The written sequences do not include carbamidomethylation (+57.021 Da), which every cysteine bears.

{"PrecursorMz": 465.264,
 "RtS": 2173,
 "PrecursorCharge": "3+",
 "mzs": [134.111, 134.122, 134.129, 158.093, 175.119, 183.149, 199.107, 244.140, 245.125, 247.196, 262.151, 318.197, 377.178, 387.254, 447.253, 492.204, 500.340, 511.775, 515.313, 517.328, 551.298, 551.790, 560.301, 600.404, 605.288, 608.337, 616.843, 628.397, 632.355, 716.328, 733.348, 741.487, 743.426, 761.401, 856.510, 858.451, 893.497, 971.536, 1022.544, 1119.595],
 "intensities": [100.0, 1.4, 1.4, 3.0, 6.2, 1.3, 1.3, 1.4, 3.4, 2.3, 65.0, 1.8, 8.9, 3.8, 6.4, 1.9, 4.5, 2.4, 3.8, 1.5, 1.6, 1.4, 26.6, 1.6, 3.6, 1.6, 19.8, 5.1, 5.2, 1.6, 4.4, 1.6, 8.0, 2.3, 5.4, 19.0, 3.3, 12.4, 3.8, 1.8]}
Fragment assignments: 134.111 [a(1)], 158.093 [y(1)-NH3], 175.119 [y(1)], 244.140 [y(2)-H2O], 245.125 [y(2)-NH3], 247.196 [a(2)], 262.151 [y(2)], 377.178 [y(3)], 387.254 [PEK[Dimethyl:2H(4)] internal], 447.253 [y(7)++], 492.204 [y(4)], 500.340 [LPEK[Dimethyl:2H(4)] internal], 511.775 [y(8)++], 515.313 [PEK[Dimethyl:2H(4)]Q internal], 517.328 [K[Dimethyl:2H(4)]QID internal], 551.298 [y(9)-H2O++], 551.790 [y(9)-NH3++], 560.301 [y(9)++], 605.288 [y(5)], 616.843 [y(10)++], 628.397 [PEK[Dimethyl:2H(4)]QI internal], 716.328 [y(6)-NH3], 733.348 [y(6)], 743.426 [PEK[Dimethyl:2H(4)]QID internal], 893.497 [y(7)], 1022.544 [y(8)], 1119.595 [y(9)]
Peptide call: [Dimethyl:2H(4)]-ELPEK[Dimethyl:2H(4)]QIDDSR
Probability correct: 90%
Molecular formula: C59H92[2H]8N16O22
Calculated mass: 1392.7700 Da
Share of listed intensity explained: 84%
Backbone bonds with an ion: 10 of 10
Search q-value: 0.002

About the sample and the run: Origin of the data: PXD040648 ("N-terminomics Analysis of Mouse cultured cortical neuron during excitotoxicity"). Species: Mus musculus. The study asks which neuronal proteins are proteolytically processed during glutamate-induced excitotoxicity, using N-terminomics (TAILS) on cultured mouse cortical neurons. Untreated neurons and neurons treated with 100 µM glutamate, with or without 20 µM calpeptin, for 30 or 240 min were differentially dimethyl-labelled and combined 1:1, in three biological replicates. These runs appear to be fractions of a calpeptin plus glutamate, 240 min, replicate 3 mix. Sample details: strain: C57BL/6; material: primary cortical neurons (embryonic, 7 days in vitro); medium: neurobasal medium with B27; extract: N-terminal peptide enrichment (TAILS); fraction: fraction 1. The digesting enzyme was trypsin. Recorded with HCD fragmentation (instrument: LTQ Orbitrap).